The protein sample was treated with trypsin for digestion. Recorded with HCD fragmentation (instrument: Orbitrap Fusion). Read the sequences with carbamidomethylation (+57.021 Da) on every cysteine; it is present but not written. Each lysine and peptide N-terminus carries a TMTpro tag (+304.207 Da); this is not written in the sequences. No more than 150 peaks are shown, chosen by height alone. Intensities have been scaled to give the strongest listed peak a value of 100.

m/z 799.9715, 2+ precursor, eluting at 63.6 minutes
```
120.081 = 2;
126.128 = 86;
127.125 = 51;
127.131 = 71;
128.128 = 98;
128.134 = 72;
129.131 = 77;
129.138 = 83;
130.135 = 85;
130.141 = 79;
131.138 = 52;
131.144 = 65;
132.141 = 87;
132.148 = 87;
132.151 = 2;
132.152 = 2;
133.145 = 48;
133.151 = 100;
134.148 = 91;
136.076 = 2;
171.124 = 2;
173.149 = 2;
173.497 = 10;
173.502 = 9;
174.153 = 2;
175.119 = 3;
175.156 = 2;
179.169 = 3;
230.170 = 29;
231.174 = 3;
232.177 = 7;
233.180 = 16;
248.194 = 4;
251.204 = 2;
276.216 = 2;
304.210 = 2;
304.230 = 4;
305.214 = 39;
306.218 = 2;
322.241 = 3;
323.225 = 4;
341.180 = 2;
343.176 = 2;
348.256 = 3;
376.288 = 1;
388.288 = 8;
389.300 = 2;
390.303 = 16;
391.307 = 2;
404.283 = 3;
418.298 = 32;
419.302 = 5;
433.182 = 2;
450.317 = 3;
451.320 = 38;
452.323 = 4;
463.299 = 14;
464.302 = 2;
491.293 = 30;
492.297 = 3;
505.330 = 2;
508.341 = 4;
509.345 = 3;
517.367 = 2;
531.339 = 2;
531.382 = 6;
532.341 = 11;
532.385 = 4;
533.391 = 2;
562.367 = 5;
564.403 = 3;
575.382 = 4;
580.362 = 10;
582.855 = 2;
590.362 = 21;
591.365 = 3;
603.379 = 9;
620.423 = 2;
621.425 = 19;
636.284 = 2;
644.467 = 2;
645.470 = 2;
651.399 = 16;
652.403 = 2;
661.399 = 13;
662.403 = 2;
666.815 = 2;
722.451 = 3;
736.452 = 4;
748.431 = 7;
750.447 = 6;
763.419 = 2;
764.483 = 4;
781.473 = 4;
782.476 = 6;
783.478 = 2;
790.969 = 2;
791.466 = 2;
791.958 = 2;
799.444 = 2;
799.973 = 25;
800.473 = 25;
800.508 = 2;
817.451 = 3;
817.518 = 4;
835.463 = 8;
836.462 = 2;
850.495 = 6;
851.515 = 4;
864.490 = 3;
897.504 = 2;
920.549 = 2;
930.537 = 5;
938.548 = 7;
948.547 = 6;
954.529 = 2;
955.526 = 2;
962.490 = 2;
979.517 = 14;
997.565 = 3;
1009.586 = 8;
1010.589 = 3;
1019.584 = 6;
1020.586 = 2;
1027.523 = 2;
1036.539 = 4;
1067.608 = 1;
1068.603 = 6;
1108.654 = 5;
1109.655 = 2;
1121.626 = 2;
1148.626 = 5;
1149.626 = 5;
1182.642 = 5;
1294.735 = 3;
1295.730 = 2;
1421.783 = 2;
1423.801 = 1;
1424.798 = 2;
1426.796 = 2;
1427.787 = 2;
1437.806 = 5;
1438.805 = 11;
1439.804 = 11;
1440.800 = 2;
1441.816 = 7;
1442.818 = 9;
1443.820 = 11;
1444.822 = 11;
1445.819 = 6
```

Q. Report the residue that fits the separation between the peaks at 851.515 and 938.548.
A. Delta = 87.033; match: serine (S) (residue mass 87.032).

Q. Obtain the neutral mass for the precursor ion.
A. By the relation M = (m/z − 1.00728) × 2, M is 1597.928 Da.

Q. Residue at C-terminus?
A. Lysine, i.e. K.

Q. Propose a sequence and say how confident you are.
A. WVASSIAEK
Probability correct: 99%
Also possible: nothing close

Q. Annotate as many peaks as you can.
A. reporter = 126.128 | reporter = 127.125 | reporter = 127.131 | reporter = 128.128 | reporter = 128.134 | reporter = 129.131 | reporter = 129.138 | reporter = 130.135 | reporter = 130.141 | reporter = 131.138 | reporter = 131.144 | reporter = 132.141 | reporter = 132.148 | reporter = 132.151 | reporter = 132.152 | reporter = 133.145 | reporter = 133.151 | reporter = 134.148 | intact tag = 305.214 | intact tag 13C = 306.218 | y(1) = 451.320 | y(1) 13C = 452.323 | a(1) = 463.299 | a(1) 13C = 464.302 | b(1) = 491.293 | b(1) 13C = 492.297 | a(2) = 562.367 | y(2) = 580.362 | b(2) = 590.362 | b(2) 13C = 591.365 | y(3) = 651.399 | y(3) 13C = 652.403 | b(3) = 661.399 | b(3) 13C = 662.403 | b(4) = 748.431 | y(4) = 764.483 | precursor-H2O²⁺ = 790.969 | precursor-H2O²⁺ 13C = 791.466 | precursor²⁺ = 799.973 | precursor²⁺ 13C = 800.473 | b(5)-H2O = 817.451 | b(5) = 835.463 | b(5) 13C = 836.462 | y(5) = 851.515 | a(6) = 920.549 | b(6)-H2O = 930.537 | y(6) = 938.548 | b(6) = 948.547 | y(7) = 1009.586 | y(7) 13C = 1010.589 | b(7) = 1019.584 | b(7) 13C = 1020.586 | y(8) = 1108.654 | y(8) 13C = 1109.655 | b(8) = 1148.626 | b(8) 13C = 1149.626